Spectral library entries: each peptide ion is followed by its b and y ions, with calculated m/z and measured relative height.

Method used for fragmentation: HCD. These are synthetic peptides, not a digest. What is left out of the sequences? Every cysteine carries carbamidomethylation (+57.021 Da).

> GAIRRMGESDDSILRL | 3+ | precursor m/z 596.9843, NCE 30
129.066 [6] "b2"
132.102 [41] "y1"
242.150 [41] "b3"
277.680 [8] "b5^2"
401.287 [22] "y3"
436.232 [28] "b8^2"
514.371 [12] "y4"
537.261 [85] "b10^2"
594.775 [100] "b11^2"
601.403 [69] "y5"
638.291 [14] "b12^2"
694.833 [37] "b13^2"
716.430 [37] "y6"
751.375 [20] "b14^2"
829.426 [15] "b15^2"
830.944 [25] "y14^2"
831.457 [13] "y7"
918.489 [21] "y8"

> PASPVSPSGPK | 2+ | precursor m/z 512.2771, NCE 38
147.113 [25] "y1"
169.097 [100] "b2"
244.166 [74] "y2"
256.129 [46] "b3"
301.187 [19] "y3"
384.716 [25] "y8^2"
388.219 [8] "y4"
428.232 [3] "y9^2"
485.272 [73] "y5"
572.304 [62] "y6"
671.372 [28] "y7"
768.425 [68] "y8"
855.457 [57] "y9"
926.494 [28] "y10"

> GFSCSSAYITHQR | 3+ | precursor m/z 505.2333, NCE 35
175.119 [49] "y1"
205.097 [33] "b2"
220.622 [6] "y3^2"
271.146 [10] "y4^2"
292.129 [9] "b3"
303.178 [24] "y2"
327.688 [7] "y5^2"
409.219 [13] "y6^2"
440.236 [57] "y3"
444.738 [16] "y7^2"
488.254 [20] "y8^2"
531.770 [33] "y9^2"
541.284 [100] "y4"
611.785 [16] "y10^2"
654.368 [44] "y5"
655.301 [28] "y11^2"
817.432 [53] "y6"
888.469 [21] "y7"
975.501 [21] "y8"
1062.533 [29] "y9"

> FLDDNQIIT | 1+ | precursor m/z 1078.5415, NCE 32
261.160 [51] "b2"
376.187 [38] "b3"
474.292 [2] "y4"
491.214 [46] "b4"
605.257 [64] "b5"
733.315 [100] "b6"
818.389 [7] "y7"
846.399 [24] "b7"
959.483 [1] "b8"

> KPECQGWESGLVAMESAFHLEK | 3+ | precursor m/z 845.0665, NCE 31
147.113 [18] "y1"
226.155 [7] "b2"
276.155 [11] "y2"
337.187 [4] "y5^2"
355.198 [4] "b3"
389.239 [15] "y3"
416.222 [5] "y7^2"
443.697 [3] "b7^2"
480.743 [4] "y8^2"
508.219 [7] "b8^2"
526.298 [32] "y4"
546.263 [19] "y9^2"
551.735 [4] "b9^2"
580.245 [28] "b10^2"
581.782 [23] "y10^2"
631.316 [14] "y11^2"
636.788 [30] "b11^2"
643.287 [8] "b5"
673.367 [27] "y5"
686.322 [16] "b12^2"
700.308 [11] "b6"
721.840 [11] "b13^2"
744.404 [21] "y6"
759.885 [4] "y14^2"
831.436 [57] "y7"
886.388 [19] "b7"
960.479 [57] "y8"
1015.430 [18] "b8"
1072.980 [3] "b19^2"
1091.519 [68] "y9"
1102.462 [7] "b9"
1159.484 [56] "b10"
1162.556 [100] "y10"
1261.625 [30] "y11"
1272.568 [64] "b11"
1371.636 [17] "b12"
1431.730 [4] "y13"
1442.673 [11] "b13"
1518.762 [4] "y14"

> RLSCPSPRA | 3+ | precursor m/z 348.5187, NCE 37
246.156 [40] "y2"
270.192 [47] "b2"
343.209 [100] "y3"
357.224 [88] "b3"
430.241 [42] "y4"
517.255 [43] "b4"
527.294 [70] "y5"